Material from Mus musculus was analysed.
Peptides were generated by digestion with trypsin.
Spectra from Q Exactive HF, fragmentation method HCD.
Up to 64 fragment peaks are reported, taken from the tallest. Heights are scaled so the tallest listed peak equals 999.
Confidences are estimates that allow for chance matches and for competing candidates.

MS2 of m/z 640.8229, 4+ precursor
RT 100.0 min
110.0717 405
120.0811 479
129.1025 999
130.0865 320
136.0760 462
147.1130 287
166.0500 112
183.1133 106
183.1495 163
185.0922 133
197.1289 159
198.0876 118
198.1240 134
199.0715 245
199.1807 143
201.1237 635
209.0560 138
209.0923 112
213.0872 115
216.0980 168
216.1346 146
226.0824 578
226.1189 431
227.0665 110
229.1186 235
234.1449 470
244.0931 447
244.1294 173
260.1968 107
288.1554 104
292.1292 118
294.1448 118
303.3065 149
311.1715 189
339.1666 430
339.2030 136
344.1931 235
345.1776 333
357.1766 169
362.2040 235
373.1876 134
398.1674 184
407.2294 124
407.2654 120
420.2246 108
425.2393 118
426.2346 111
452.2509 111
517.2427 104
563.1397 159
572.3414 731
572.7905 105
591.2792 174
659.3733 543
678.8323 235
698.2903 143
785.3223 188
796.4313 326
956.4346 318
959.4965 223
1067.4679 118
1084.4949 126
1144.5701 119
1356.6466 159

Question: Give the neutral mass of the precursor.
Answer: Subtract 1.00728 from the m/z and multiply the result by 4: 2559.262 Da.

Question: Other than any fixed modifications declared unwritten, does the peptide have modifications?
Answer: No, nothing to report.

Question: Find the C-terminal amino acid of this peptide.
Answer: K (lysine).

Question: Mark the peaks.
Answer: 147.1130 [y1]; 234.1449 [y2]; 362.2040 [y3]; 572.3414 [y5]; 659.3733 [y6]; 796.4313 [y7]; 959.4965 [y8]; 1144.5701 [y10]; 572.7905 [y10(2+)]; 1356.6466 [y12]; 678.8323 [y12(2+)]; 244.0931 [b2]; 357.1766 [b3]; 129.1025 [y1-H2O]; 130.0865 [y1-NH3]; 216.1346 [y2-H2O]; 344.1931 [y3-H2O]; 345.1776 [y3-NH3]; 226.0824 [b2-H2O]; 227.0665 [b2-NH3]; 339.1666 [b3-H2O]; 452.2509 [b4-H2O]; 216.0980 [a2]; 183.1133 [internal VT-H2O]; 185.0922 [internal SP]; 201.1237 [internal VT]; 213.0872 [internal PD]; 229.1186 [internal LD]; 244.1294 [internal DK]; 288.1554 [internal SVT]; 292.1292 [internal QY]; 339.2030 [internal PIQ]; 398.1674 [internal PDGQ]; 420.2246 [internal KFGS]; 426.2346 [internal SPIQ]; 698.2903 [internal PDGQYH]; 110.0717 [imm(H)]; 120.0811 [imm(F)]; 136.0760 [imm(Y)]

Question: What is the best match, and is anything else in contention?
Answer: ENLLDKFGSVTPDGQYHSPIQSK
Probability: 99%
Other contenders: none

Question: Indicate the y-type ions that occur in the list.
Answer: y1, y2, y3, y5, y6, y7, y8, y10 and y12.

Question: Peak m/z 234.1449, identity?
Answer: That's y2 at m/z 234.1449, in other words the last 2 residues (SK), charge 1+.